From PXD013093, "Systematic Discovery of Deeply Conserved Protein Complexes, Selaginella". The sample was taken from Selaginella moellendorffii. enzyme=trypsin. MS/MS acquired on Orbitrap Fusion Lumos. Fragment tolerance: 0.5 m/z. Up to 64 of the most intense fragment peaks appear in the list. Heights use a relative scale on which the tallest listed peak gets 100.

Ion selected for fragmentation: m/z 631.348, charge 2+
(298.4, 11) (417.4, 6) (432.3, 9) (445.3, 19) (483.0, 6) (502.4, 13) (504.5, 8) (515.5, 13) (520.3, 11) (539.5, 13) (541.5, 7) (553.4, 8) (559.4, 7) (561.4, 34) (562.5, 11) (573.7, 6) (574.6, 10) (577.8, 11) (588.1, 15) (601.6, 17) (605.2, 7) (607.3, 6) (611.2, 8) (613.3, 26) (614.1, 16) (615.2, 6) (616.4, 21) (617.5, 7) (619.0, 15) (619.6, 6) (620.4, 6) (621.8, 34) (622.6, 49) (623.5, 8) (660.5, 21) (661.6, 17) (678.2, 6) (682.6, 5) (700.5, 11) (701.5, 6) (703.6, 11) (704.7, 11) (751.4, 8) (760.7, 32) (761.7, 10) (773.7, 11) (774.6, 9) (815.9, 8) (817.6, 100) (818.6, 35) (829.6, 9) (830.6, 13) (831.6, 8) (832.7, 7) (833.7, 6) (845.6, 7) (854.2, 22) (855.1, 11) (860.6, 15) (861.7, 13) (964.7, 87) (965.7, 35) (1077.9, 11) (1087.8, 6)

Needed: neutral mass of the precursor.
A neutral mass of 1260.681 Da follows from (m/z − 1.00728) × 2.

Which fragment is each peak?
515.5: y5; 616.4: y6 +T; 703.6: y7 +S; 760.7: y8 +G; 817.6: y9 +G; 964.7: y10 +F; 483.0: y10²⁺; 1077.9: y11 +I; 539.5: y11²⁺; 588.1: y12²⁺ +P; 298.4: b3 +SPI; 445.3: b4 +F; 502.4: b5 +G; 559.4: b6 +G; 1087.8: b12; 541.5: b6-H2O; 417.4: a4; 622.6: precursor-H2O²⁺; 617.5: y6+i; 761.7: y8+i; 818.6: y9+i; 965.7: y10+i

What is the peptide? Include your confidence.
SPIFGGSTGGLLR
Match confidence: very strong, 99%
Other candidates: nothing close

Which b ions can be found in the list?
b3, b4, b5, b6 and b12.

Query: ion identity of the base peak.
m/z 817.6 is y9: the last 9 residues (GGSTGGLLR), charge 1+.

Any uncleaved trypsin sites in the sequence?
There are none.